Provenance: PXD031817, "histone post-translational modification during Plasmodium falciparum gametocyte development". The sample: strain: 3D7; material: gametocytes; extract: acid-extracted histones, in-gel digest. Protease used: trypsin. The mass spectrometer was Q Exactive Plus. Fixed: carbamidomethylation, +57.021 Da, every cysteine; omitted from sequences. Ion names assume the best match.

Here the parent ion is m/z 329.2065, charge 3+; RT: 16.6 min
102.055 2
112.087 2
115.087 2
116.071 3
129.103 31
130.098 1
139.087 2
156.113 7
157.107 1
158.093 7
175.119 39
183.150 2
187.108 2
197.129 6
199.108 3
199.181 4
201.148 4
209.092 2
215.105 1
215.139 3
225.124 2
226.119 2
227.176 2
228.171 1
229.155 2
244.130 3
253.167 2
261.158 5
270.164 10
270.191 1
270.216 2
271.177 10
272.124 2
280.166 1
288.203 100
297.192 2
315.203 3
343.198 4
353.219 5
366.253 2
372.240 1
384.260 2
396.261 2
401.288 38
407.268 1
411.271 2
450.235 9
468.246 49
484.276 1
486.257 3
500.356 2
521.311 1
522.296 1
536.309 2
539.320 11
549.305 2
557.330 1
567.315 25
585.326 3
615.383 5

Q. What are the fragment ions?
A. 175.12 [y1], 288.20 [y2], 401.29 [y3], 201.15 [y3 2+], 500.36 [y4], 615.38 [y5], 372.24 [y6 2+], 486.26 [b4], 585.33 [b5], 157.11 [y1-H2O], 158.09 [y1-NH3], 270.19 [y2-H2O], 271.18 [y2-NH3], 384.26 [y3-NH3], 225.12 [b2-H2O], 353.22 [b3-H2O], 468.25 [b4-H2O], 567.32 [b5-H2O], 102.06 [a1], 215.14 [a2], 557.33 [a5], 187.11 [internal DV-CO], 199.18 [internal LL-CO], 215.11 [internal DV], 227.18 [internal LL], 244.13 [internal KD], 343.20 [internal KDV], 112.09 [R-NH3 immonium]

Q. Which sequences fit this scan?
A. ELKDVLLR, probability 0.99

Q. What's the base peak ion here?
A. The peak at m/z 288.203 is the ion y2, which here means the last 2 residues (LR), charge 1+.